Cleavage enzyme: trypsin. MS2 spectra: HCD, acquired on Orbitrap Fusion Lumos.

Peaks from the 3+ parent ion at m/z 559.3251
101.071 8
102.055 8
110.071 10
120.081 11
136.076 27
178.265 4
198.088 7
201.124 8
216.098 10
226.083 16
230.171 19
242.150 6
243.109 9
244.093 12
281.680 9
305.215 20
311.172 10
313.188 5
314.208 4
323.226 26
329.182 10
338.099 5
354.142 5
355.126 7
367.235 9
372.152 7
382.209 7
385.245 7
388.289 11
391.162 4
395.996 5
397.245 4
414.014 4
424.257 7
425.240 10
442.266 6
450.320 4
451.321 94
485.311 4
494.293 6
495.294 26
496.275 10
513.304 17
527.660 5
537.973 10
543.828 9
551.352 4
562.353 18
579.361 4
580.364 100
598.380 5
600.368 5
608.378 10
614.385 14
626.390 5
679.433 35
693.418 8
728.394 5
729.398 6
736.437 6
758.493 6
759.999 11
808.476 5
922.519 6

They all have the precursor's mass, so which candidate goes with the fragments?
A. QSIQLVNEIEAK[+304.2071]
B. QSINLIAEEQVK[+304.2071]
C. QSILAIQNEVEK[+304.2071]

Pick C, QSILAIQNEVEK[+304.2071].

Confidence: 99%
Peaks accounted for: 101.071 (a1), 102.055 (E immonium), 198.088 (b2-H2O), 201.124 (internal-SI), 216.098 (b2), 226.083 (internal-NE-H2O), 242.150 (internal-IQ), 243.109 (internal-QN), 244.093 (internal-NE), 281.680 (y2-H2O++), 305.215 (whole tag), 311.172 (b3-H2O), 313.188 (internal-AIQ), 314.208 (internal-SIL), 329.182 (b3), 354.142 (internal-QNE-H2O), 372.152 (internal-QNE), 385.245 (internal-SILA), 424.257 (b4-H2O), 425.240 (b4-NH3), 442.266 (b4), 451.321 (y1), 485.311 (a5), 495.294 (b5-H2O), 496.275 (b5-NH3), 513.304 (b5), 562.353 (y2-H2O), 580.364 (y2), 608.378 (b6-H2O), 626.390 (b6), 679.433 (y3), 736.437 (b7-H2O), 808.476 (y4), 922.519 (y5)